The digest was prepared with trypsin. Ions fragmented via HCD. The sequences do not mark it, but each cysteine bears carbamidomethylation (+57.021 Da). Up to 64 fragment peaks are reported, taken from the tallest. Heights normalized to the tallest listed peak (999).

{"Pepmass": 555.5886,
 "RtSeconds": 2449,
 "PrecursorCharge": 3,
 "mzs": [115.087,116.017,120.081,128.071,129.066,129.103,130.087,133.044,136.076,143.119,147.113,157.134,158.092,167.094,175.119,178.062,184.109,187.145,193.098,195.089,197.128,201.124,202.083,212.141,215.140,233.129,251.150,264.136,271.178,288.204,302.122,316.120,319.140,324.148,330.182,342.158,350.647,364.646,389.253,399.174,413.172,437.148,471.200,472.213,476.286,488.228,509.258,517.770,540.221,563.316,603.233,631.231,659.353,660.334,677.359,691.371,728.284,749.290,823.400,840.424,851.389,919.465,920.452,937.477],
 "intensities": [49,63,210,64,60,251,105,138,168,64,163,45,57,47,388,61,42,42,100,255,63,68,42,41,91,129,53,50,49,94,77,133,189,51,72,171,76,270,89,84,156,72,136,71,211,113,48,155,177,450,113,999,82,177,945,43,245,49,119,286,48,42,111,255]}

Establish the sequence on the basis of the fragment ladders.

The 3+ precursor ion, m/z 555.5886, has neutral mass 1663.744 Da.

y ladder from the C-terminus, baseline water + proton = 19.018:
y1 175.119: +156.101 = R
y2 288.204: +113.085 = L/I
y3 389.253: +101.049 = T
y4 476.286: +87.033 = S
y5 563.316: +87.030 = S
y6 677.359: +114.043 = N
y7 840.424: +163.065 = Y
y8 937.477: +97.053 = P
Last y ion to whole peptide (MH+): 727.27 = an unassigned stretch

b ions read from the N-terminal end; the starting point is a proton (1.007):
b2 195.089: +194.082 = a gap that may be G + H (this step gives no order)
b3 342.158: +147.069 = F
b4 471.200: +129.042 = E
b5 631.231: +160.031 = C(+57.02)
b6 728.284: +97.053 = P

Combined: <gap 194.082>FECPPYNSSTLR. These steps give only the mass of each gap. Mass does not tell L from I, so L stands for either.

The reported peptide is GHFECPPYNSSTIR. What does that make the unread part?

Gap 194.082 -> GH (194.080)
Its calculated mass is 1663.741 Da, and the precursor gives 1663.744.

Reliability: firm
Identified fragments: 631.231 [b5]; 677.359 [y6]; 563.316 [y5]; 175.119 [y1]; 840.424 [y7]; 364.646 [b6^2]; 195.089 [b2]; 937.477 [y8]; 728.284 [b6]; 476.286 [y4]; 120.081 [immonium F]; 660.334 [y6-NH3]; 342.158 [b3]; 136.076 [immonium Y]; 413.172 [b7^2]; 517.770 [y9^2]; 133.044 [immonium C(cam)]; 471.200 [b4]; 316.120 [b5^2]; 823.400 [y7-NH3]; 603.233 [a5]; 920.452 [y8-NH3]; 288.204 [y2]; 215.140 [internal-TI]; 389.253 [y3]; 659.353 [y6-H2O]; 437.148 [internal-FEC]; 197.128 [internal-TI-H2O]; 158.092 [y1-NH3]; 324.148 [b3-H2O]; 271.178 [y2-NH3]; 509.258 [y9-NH3^2]; 167.094 [a2]; 919.465 [y8-H2O]; 187.145 [internal-TI-CO]; 202.083 [internal-NS]